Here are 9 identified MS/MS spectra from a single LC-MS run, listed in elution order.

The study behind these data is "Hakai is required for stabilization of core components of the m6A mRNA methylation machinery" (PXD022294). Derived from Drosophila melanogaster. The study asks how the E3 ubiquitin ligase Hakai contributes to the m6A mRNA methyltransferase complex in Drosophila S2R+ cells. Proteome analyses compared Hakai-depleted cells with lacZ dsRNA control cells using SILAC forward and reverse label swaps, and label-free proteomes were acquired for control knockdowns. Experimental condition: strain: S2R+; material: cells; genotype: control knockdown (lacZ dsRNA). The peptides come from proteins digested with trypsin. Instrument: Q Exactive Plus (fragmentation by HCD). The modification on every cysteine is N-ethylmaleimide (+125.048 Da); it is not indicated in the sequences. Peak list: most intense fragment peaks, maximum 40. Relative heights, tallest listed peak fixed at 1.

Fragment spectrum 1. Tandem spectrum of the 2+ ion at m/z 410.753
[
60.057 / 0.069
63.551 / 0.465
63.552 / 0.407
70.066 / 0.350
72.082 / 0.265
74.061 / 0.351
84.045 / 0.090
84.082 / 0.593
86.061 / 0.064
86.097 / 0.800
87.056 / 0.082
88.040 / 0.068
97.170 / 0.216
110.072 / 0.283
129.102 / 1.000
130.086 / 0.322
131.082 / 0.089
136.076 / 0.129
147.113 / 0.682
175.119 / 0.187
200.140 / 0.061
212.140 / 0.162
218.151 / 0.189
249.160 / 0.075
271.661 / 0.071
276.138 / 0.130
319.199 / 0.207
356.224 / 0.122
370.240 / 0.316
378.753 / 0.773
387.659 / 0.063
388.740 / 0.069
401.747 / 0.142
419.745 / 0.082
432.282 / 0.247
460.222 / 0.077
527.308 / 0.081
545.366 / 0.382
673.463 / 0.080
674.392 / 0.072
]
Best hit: M(ox)KLLTAK
Estimated confidence: very strong, 99%
Mods: oxidation on M1
Protein: Alanine--tRNA ligase, cytoplasmic (AlaRS, Q9VLM8)
Protein's organism: Drosophila melanogaster
Explained peaks:
m/z 147.113: y1 +K
m/z 218.151: y2 +A
m/z 319.199: y3 +T
m/z 432.282: y4 +L
m/z 545.366: y5 +L
m/z 673.463: y6 +K
m/z 276.138: b2 +M(ox)K
m/z 674.392: b6
m/z 129.102: y1-H2O
m/z 130.086: y1-NH3
m/z 200.140: y2-H2O
m/z 212.140: b2-CH4SO
m/z 378.753: precursor-CH4SO++
m/z 401.747: precursor-H2O++
m/z 74.061: imm T
m/z 84.082: imm K-NH3
m/z 86.097: imm L/I

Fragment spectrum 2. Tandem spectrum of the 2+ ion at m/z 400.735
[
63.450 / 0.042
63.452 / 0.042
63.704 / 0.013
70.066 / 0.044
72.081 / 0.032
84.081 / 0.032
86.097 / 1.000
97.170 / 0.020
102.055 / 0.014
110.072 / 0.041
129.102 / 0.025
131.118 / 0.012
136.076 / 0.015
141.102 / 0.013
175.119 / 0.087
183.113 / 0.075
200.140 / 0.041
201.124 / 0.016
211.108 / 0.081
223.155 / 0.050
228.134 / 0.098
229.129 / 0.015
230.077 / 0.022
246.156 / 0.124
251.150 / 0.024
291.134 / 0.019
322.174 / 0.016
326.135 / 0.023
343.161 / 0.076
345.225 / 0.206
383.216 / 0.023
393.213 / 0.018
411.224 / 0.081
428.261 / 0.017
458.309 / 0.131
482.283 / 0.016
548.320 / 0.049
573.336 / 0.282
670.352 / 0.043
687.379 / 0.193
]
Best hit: LNDLVAR
Estimated confidence: very strong, 99%
Mods: none
Protein: Coatomer subunit alpha (alphaCOP, O77285)
Protein's organism: Drosophila melanogaster
Explained peaks:
m/z 175.119: y1 +R
m/z 246.156: y2 +A
m/z 345.225: y3 +V
m/z 458.309: y4 +L
m/z 573.336: y5 +D
m/z 687.379: y6 +N
m/z 228.134: b2 +LN
m/z 343.161: b3 +D
m/z 229.129: y2-NH3
m/z 670.352: y6-NH3
m/z 211.108: b2-NH3
m/z 326.135: b3-NH3
m/z 200.140: a2
m/z 230.077: ND internal
m/z 72.081: imm V
m/z 86.097: imm L/I

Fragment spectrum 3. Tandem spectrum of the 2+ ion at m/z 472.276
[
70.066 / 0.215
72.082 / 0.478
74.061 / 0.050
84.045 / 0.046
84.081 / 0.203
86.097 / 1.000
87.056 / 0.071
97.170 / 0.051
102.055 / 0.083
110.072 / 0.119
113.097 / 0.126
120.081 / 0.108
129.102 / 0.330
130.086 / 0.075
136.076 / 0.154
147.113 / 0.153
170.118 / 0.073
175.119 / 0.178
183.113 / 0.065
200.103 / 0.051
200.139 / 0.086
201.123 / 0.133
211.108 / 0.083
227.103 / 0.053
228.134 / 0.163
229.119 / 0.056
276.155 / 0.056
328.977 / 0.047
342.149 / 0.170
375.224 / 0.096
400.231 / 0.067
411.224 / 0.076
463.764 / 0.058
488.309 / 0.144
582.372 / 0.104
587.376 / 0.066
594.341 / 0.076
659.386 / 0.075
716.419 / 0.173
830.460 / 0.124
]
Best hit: LNEVIVEK
Estimated confidence: very strong, 99%
Mods: none
Protein: Kazachoc, isoform G (kcc, A0A0B4LGD3)
Protein's organism: Drosophila melanogaster
Explained peaks:
m/z 147.113: y1 +K
m/z 276.155: y2 +E
m/z 375.224: y3 +V
m/z 488.309: y4 +I
m/z 587.376: y5 +V
m/z 716.419: y6 +E
m/z 830.460: y7 +N
m/z 228.134: b2 +LN
m/z 129.102: y1-H2O
m/z 130.086: y1-NH3
m/z 211.108: b2-NH3
m/z 200.139: a2
m/z 463.764: precursor-NH3++
m/z 201.123: EV-CO internal
m/z 229.119: EV internal
m/z 72.082: imm V
m/z 84.045: imm E-H2O
m/z 84.081: imm K-NH3
m/z 86.097: imm L/I
m/z 87.056: imm N
m/z 102.055: imm E

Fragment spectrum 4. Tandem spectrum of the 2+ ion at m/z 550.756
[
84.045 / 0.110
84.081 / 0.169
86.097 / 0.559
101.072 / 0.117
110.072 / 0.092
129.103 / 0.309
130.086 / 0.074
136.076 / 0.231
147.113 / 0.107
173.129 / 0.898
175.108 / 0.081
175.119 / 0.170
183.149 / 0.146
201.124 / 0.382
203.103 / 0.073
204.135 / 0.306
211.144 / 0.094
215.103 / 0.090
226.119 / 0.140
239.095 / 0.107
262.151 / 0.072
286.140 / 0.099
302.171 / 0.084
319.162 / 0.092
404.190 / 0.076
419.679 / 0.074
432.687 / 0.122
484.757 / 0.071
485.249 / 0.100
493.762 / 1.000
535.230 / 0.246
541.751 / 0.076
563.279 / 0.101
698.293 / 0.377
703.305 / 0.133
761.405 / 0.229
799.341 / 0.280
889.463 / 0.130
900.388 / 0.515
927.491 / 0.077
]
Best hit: SLTTYMNDR
Estimated confidence: very strong, 99%
Mods: none
Explained peaks:
m/z 175.119: y1 +R
m/z 404.190: y3 +ND
m/z 535.230: y4 +M
m/z 698.293: y5 +Y
m/z 799.341: y6 +T
m/z 900.388: y7 +T
m/z 201.124: b2 +SL
m/z 302.171: b3 +T
m/z 173.129: a2
m/z 541.751: precursor-H2O++
m/z 175.108: TT-CO internal
m/z 203.103: TT internal
m/z 86.097: imm L/I
m/z 136.076: imm Y

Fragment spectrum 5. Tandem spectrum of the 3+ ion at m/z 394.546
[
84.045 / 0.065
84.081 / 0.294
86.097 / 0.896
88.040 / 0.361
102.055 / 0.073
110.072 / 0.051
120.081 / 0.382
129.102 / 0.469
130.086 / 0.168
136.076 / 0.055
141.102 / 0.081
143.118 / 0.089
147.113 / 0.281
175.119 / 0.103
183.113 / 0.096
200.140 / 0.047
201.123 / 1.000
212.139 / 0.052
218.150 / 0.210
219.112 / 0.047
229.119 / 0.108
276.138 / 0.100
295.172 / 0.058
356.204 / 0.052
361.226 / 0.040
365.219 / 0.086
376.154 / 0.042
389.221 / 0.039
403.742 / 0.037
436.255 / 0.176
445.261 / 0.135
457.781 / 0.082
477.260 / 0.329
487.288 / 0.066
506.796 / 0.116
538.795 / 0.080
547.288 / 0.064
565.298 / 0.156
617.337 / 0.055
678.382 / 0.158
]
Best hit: DLM(ox)KIEAFAK
Estimated confidence: very strong, 99%
Mods: oxidation on M3
Explained peaks:
m/z 147.113: y1 +K
m/z 218.150: y2 +A
m/z 365.219: y3 +F
m/z 183.113: y3++
m/z 436.255: y4 +A
m/z 565.298: y5 +E
m/z 678.382: y6 +I
m/z 403.742: y7++ +K
m/z 477.260: y8++ +M(ox)
m/z 356.204: y9+++ +L
m/z 229.119: b2 +DL
m/z 376.154: b3 +M(ox)
m/z 617.337: b5 +KI
m/z 129.102: y1-H2O
m/z 130.086: y1-NH3
m/z 200.140: y2-H2O
m/z 547.288: y5-H2O
m/z 445.261: y8-CH4SO++
m/z 88.040: a1
m/z 201.123: a2
m/z 219.112: AF internal
m/z 276.138: M(ox)K internal
m/z 389.221: LM(ox)K internal
m/z 84.045: imm E-H2O
m/z 84.081: imm K-NH3
m/z 86.097: imm L/I
m/z 102.055: imm E
m/z 120.081: imm F

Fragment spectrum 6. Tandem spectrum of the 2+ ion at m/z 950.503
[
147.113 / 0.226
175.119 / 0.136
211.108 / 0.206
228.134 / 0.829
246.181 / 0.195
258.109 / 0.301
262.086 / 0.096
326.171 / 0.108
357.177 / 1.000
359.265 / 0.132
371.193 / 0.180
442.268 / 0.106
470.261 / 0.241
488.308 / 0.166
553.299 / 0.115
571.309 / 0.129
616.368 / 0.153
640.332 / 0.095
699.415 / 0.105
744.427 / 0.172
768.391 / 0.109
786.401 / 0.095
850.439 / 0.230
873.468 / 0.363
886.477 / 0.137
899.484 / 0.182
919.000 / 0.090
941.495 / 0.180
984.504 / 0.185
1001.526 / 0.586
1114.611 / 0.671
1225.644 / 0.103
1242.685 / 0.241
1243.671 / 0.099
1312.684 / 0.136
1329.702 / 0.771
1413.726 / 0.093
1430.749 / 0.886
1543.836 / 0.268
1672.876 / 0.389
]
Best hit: VQELTSQLQEQQELVK
Estimated confidence: very strong, 99%
Mods: none
Protein: Protein lava lamp (lva, Q8MSS1)
Protein's organism: Drosophila melanogaster
Explained peaks:
m/z 147.113: y1 +K
m/z 246.181: y2 +V
m/z 359.265: y3 +L
m/z 488.308: y4 +E
m/z 616.368: y5 +Q
m/z 744.427: y6 +Q
m/z 873.468: y7 +E
m/z 1001.526: y8 +Q
m/z 1114.611: y9 +L
m/z 1329.702: y11 +SQ
m/z 1430.749: y12 +T
m/z 1543.836: y13 +L
m/z 1672.876: y14 +E
m/z 228.134: b2 +VQ
m/z 357.177: b3 +E
m/z 470.261: b4 +L
m/z 571.309: b5 +T
m/z 786.401: b7 +SQ
m/z 899.484: b8 +L
m/z 984.504: y8-NH3
m/z 1225.644: y10-NH3
m/z 1312.684: y11-NH3
m/z 1413.726: y12-NH3
m/z 211.108: b2-NH3
m/z 553.299: b5-H2O
m/z 640.332: b6-H2O
m/z 768.391: b7-H2O
m/z 442.268: a4
m/z 941.495: precursor-H2O++
m/z 258.109: QE internal
m/z 371.193: QEL internal

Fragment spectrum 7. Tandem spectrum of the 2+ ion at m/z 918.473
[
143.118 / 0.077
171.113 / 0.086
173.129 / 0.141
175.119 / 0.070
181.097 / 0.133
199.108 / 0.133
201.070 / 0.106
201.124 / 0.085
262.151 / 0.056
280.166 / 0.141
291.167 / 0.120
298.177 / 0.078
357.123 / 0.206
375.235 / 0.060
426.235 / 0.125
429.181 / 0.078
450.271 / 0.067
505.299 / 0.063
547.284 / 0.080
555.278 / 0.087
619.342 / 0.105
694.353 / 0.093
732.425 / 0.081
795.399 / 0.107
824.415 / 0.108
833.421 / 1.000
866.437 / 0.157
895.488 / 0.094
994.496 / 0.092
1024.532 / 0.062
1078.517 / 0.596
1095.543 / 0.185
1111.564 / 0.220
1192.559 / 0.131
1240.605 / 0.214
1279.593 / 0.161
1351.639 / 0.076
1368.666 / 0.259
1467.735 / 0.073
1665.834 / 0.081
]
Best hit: AVPTVQESEYLNTLGSK
Estimated confidence: very strong, 99%
Mods: none
Protein: protein O-GlcNAcase (Oga, Q9VDC9)
Protein's organism: Drosophila melanogaster
Explained peaks:
m/z 291.167: y3 +GSK
m/z 505.299: y5 +TL
m/z 619.342: y6 +N
m/z 732.425: y7 +L
m/z 895.488: y8 +Y
m/z 1024.532: y9 +E
m/z 1111.564: y10 +S
m/z 1240.605: y11 +E
m/z 1368.666: y12 +Q
m/z 1467.735: y13 +V
m/z 1665.834: y15 +PT
m/z 833.421: y15++
m/z 171.113: b2 +AV
m/z 547.284: y10-H2O++
m/z 1351.639: y12-NH3
m/z 824.415: y15-H2O++
m/z 450.271: b5-H2O
m/z 143.118: a2
m/z 173.129: TV-CO internal
m/z 181.097: PT-H2O internal
m/z 199.108: PT internal
m/z 201.124: TV internal
m/z 280.166: VPT-H2O internal
m/z 298.177: VPT internal
m/z 426.235: PTVQ internal
m/z 555.278: PTVQE internal

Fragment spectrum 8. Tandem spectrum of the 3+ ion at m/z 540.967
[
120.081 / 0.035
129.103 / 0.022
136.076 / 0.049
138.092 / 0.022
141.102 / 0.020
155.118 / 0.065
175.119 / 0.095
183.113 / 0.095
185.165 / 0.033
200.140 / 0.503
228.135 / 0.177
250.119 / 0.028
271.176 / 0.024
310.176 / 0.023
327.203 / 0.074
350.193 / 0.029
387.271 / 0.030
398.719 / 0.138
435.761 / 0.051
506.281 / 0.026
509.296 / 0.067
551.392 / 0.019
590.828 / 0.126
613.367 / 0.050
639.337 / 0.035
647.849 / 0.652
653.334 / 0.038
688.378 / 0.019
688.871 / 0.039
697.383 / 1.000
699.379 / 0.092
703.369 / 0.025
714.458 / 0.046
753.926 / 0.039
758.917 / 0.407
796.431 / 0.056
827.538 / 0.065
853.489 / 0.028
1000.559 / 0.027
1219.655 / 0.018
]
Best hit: NLVNYFTRPEVIR
Estimated confidence: very strong, 99%
Mods: none
Protein: Fiery mountain, isoform D (fmt, M9PEH8)
Protein's organism: Drosophila melanogaster
Explained peaks:
m/z 175.119: y1 +R
m/z 387.271: y3 +VI
m/z 613.367: y5 +PE
m/z 435.761: y7++ +TR
m/z 509.296: y8++ +F
m/z 590.828: y9++ +Y
m/z 647.849: y10++ +N
m/z 697.383: y11++ +V
m/z 753.926: y12++ +L
m/z 228.135: b2 +NL
m/z 327.203: b3 +V
m/z 271.176: y2-NH3
m/z 853.489: y7-NH3
m/z 1000.559: y8-NH3
m/z 639.337: y10-NH3++
m/z 688.378: y11-H2O++
m/z 688.871: y11-NH3++
m/z 310.176: b3-NH3
m/z 200.140: a2
m/z 120.081: imm F
m/z 136.076: imm Y
Looks chimeric with: KPVLIYLPPNAELR/3 at m/z 541.66, with b5 551.392, y6 699.379, b6 714.458, y7 796.431, b7 827.538

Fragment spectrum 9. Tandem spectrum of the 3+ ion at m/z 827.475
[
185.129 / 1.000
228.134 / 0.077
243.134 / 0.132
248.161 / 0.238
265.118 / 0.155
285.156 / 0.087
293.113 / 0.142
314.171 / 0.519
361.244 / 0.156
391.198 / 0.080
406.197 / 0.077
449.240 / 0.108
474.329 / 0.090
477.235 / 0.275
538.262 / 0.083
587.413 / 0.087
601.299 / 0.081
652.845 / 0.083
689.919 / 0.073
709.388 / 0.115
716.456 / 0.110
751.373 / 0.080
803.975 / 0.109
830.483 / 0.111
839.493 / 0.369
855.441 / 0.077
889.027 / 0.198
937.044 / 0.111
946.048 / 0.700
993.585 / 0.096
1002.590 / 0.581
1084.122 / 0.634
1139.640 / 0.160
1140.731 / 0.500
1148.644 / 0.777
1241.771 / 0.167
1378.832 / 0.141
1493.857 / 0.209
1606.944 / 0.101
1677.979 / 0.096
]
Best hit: ALEYINVAIDHTPTLIELLITK
Estimated confidence: very strong, 99%
Mods: none
Protein: N(Alpha)-acetyltransferase 15/16, isoform A (Naa15-16, Q9VWI2)
Protein's organism: Drosophila melanogaster
Explained peaks:
m/z 248.161: y2 +TK
m/z 361.244: y3 +I
m/z 474.329: y4 +L
m/z 587.413: y5 +L
m/z 716.456: y6 +E
m/z 1140.731: y10
m/z 1241.771: y11 +T
m/z 1378.832: y12 +H
m/z 689.919: y12++
m/z 1493.857: y13 +D
m/z 1606.944: y14 +I
m/z 803.975: y14++
m/z 1677.979: y15 +A
m/z 839.493: y15++
m/z 889.027: y16++ +V
m/z 946.048: y17++ +N
m/z 1002.590: y18++ +I
m/z 1084.122: y19++ +Y
m/z 1148.644: y20++ +E
m/z 185.129: b2 +AL
m/z 314.171: b3 +E
m/z 477.235: b4 +Y
m/z 830.483: y15-H2O++
m/z 937.044: y17-H2O++
m/z 993.585: y18-H2O++
m/z 1139.640: y20-H2O++
m/z 449.240: a4
m/z 228.134: IN internal
m/z 243.134: LE internal
m/z 265.118: EY-CO internal
m/z 285.156: NVA internal
m/z 293.113: EY internal
m/z 391.198: YIN internal
m/z 406.197: LEY internal